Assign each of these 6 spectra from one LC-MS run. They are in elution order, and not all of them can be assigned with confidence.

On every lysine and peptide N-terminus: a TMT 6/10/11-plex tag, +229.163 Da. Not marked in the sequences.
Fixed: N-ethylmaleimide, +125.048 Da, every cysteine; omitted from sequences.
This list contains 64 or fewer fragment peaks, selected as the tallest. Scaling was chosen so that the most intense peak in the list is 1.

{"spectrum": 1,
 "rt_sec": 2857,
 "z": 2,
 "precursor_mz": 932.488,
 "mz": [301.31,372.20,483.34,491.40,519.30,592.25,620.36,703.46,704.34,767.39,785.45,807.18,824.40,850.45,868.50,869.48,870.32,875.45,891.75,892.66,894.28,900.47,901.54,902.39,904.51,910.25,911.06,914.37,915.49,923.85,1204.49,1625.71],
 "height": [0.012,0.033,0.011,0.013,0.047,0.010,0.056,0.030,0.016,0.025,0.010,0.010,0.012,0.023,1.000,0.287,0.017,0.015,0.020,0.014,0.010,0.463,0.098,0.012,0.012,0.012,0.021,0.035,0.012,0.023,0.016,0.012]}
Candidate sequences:
1. M(+15.99)AVLANGVMNSLQDR (60%)
Fragment assignments: 519.30 [a3]; 703.46 [a5]

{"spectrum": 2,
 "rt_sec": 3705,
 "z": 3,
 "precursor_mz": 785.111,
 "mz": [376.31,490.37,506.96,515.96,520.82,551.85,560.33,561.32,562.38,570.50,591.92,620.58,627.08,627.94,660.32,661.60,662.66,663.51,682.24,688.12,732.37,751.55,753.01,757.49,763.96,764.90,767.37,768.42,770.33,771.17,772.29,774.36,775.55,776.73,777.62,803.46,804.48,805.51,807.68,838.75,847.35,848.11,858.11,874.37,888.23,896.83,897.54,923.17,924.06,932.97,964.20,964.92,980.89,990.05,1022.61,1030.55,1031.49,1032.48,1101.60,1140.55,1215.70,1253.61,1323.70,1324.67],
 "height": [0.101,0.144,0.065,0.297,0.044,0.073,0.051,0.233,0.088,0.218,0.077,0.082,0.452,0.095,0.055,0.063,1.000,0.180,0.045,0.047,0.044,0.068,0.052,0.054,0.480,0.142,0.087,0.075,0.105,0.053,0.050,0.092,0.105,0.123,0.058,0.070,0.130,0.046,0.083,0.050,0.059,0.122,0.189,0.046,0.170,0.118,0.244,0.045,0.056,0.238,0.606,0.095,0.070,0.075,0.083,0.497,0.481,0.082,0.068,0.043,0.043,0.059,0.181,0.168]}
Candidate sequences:
1. RFMQTFVLAPEGSVANK (99%)
Share of listed intensity explained: 48% | Backbone bonds with an ion: 9 of 16 | From protein: Ras GTPase-activating protein-binding protein 1 (G3bp1, P97855) | Protein positions: 107-123
Fragment assignments: 662.66 [b9 2+]; 1030.55 [y8]; 627.08 [b8 2+]; 515.96 [y8 2+]; 932.97 [b15 2+]; 561.32 [y3]; 570.50 [b7 2+]; 1323.70 [b9]; 1324.67 [b9 isotope]; 490.37 [y2]; 804.48 [y6]; 896.83 [b14 2+]; 775.55 [b11 2+]; 376.31 [y1]; 774.36 [b4-H2O]; 562.38 [y3 isotope]; 1022.61 [b6-H2O]; 1101.60 [y9]; 847.35 [b13 2+]; 660.32 [y4]; 805.51 [y6 isotope]; 520.82 [b6 2+]

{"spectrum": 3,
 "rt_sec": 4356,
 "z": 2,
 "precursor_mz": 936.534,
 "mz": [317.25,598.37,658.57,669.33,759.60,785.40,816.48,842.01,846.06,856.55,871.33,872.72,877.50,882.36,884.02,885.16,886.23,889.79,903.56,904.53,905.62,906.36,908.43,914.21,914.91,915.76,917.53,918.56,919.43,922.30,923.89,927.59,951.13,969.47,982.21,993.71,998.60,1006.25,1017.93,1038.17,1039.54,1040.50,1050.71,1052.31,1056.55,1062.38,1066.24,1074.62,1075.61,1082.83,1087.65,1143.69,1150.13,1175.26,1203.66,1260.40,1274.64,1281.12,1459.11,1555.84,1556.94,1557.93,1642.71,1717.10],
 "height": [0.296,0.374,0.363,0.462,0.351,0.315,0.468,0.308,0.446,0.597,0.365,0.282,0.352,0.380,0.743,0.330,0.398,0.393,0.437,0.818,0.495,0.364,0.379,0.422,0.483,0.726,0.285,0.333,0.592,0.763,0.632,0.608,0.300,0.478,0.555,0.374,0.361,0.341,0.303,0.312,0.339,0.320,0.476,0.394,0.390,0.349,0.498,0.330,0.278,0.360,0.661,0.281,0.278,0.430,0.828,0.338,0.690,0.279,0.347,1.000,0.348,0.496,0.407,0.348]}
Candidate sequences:
1. SPALAFSLAATAQAAPR (99%)
Share of listed intensity explained: 30% | Backbone bonds with an ion: 7 of 16 | From protein: KH domain-containing RNA-binding protein QKI (Qki, Q9QYS9) | Protein positions: 211-227
Fragment assignments: 1555.84 [y16]; 1203.66 [y12]; 1274.64 [y13]; 1087.65 [b9]; 927.59 [parent-H2O 2+]; 856.55 [y9]; 969.47 [y10]; 816.48 [b6]; 669.33 [b5]; 903.56 [b7]; 1056.55 [y11]; 598.37 [b4]; 998.60 [b8-H2O]; 1556.94 [y16 isotope]; 785.40 [y8]; 317.25 [b1]

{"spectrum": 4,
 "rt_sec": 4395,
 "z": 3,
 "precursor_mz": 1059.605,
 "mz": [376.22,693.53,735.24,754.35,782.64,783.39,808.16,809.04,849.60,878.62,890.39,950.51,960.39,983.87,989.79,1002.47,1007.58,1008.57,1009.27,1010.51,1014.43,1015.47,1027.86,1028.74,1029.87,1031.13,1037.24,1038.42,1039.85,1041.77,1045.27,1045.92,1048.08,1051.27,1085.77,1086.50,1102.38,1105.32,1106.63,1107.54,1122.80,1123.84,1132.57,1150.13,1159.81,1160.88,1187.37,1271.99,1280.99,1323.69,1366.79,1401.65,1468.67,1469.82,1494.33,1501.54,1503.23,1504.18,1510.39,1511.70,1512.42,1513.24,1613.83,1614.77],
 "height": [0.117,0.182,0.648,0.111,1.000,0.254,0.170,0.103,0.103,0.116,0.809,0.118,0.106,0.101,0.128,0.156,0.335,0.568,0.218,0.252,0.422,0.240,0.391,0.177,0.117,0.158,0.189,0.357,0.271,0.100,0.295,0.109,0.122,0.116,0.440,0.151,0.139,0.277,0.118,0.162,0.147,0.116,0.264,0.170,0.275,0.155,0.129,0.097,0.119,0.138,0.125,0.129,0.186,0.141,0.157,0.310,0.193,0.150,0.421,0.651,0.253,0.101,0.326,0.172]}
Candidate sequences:
1. SQIKNEINIDTLARDEFNLQK (99%)
Share of listed intensity explained: 28% | Backbone bonds with an ion: 10 of 20 | From protein: ER membrane protein complex subunit 1 (Emc1, Q8C7X2) | Protein positions: 518-538
Fragment assignments: 782.64 [y11 2+]; 1085.77 [b15 2+]; 1027.86 [b14 2+]; 1007.58 [y6]; 1613.83 [b10]; 1010.51 [y15 2+]; 693.53 [b8 2+]; 1614.77 [b10 isotope]; 1150.13 [b16 2+]; 1122.80 [y7 or y17-H2O 2+]; 1401.65 [b20 2+]; 1366.79 [y19 2+]; 1280.99 [b18 2+]; 950.51 [b13 2+]; 376.22 [y1]; 878.62 [y5]

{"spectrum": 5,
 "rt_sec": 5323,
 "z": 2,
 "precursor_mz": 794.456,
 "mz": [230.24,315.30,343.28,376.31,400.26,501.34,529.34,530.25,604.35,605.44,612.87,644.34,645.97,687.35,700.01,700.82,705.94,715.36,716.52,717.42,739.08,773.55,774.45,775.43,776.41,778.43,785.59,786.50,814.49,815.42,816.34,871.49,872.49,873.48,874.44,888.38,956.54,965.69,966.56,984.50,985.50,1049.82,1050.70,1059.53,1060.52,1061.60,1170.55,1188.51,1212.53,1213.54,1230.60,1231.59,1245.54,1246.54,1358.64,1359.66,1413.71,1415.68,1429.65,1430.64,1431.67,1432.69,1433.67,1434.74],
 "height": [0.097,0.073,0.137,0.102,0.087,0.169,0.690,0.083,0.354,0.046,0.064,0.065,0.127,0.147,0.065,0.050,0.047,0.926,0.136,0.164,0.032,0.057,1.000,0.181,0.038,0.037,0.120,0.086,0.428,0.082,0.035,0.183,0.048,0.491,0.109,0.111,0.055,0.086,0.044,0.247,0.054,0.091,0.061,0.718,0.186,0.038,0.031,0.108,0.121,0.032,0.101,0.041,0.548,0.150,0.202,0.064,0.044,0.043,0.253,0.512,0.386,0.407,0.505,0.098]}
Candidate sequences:
1. LGEWVGLCK (99%)
Share of listed intensity explained: 66% | Backbone bonds with an ion: 8 of 8 | From protein: Small ribosomal subunit protein eS12 (Rps12, P63323) | Protein positions: 85-93
Fragment assignments: 774.45 [y4]; 715.36 [b4]; 1059.53 [y6]; 529.34 [b3]; 1245.54 [y8]; 873.48 [y5]; 814.49 [b5]; 604.35 [y2]; 984.50 [b7]; 1060.52 [y6 isotope]; 871.49 [b6]; 775.43 [y4 isotope]; 501.34 [a3]; 717.42 [y3]; 1246.54 [y8 isotope]; 343.28 [b1]; 716.52 [b4 isotope]; 1212.53 [b8]; 785.59 [parent-H2O 2+]; 874.44 [y5 isotope]; 1188.51 [y7]; 376.31 [y1]; 400.26 [b2]; 530.25 [b3 isotope]; 815.42 [b5 isotope]; 315.30 [a1]; 956.54 [a7]; 985.50 [b7 isotope]; 872.49 [b6 isotope]; 605.44 [y2 isotope]; 1213.54 [b8 isotope]; 1170.55 [y7-H2O]

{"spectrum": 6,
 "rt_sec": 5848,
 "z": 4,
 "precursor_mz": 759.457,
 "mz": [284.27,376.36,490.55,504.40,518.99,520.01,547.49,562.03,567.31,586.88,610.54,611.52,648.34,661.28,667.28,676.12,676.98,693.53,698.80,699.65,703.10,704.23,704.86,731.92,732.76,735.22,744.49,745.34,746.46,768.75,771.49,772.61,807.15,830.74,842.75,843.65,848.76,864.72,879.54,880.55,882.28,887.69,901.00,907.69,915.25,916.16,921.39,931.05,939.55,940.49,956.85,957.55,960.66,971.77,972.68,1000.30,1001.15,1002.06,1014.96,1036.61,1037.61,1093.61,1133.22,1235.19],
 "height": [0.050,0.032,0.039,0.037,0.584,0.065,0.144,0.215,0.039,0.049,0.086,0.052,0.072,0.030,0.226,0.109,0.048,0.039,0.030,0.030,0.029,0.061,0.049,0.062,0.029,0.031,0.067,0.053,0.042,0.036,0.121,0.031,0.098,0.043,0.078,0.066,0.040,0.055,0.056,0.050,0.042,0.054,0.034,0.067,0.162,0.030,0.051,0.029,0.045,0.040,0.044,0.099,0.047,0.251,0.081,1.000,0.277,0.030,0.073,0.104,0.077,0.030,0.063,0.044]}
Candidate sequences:
1. VTPWPVALPRPTAAAALGPPAPVQAK (90%)
Share of listed intensity explained: 45% | Backbone bonds with an ion: 6 of 25 | From protein: Fibulin-2 (Fbln2, P37889) | Protein positions: 238-263
Fragment assignments: 1000.30 [b18 2+]; 518.99 [y8 2+]; 971.77 [y18 2+ or b17 2+]; 915.25 [b16 2+]; 547.49 [y9 2+ or b8 2+]; 771.49 [y5]; 1036.61 [y8]; 1037.61 [y8 isotope]; 879.54 [b15 2+]; 939.55 [y7]; 376.36 [y1]; 772.61 [y5 isotope]

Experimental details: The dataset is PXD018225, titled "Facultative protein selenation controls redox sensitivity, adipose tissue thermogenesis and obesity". The sample is from Mus musculus. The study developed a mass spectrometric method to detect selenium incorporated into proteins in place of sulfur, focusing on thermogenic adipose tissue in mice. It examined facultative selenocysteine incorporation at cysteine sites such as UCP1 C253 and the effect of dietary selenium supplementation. Enzymatic digestion was performed using trypsin. The instrument was LTQ Orbitrap Velos, and the fragmentation method was CID. Low-resolution MS/MS; allow 0.5 m/z on fragment masses.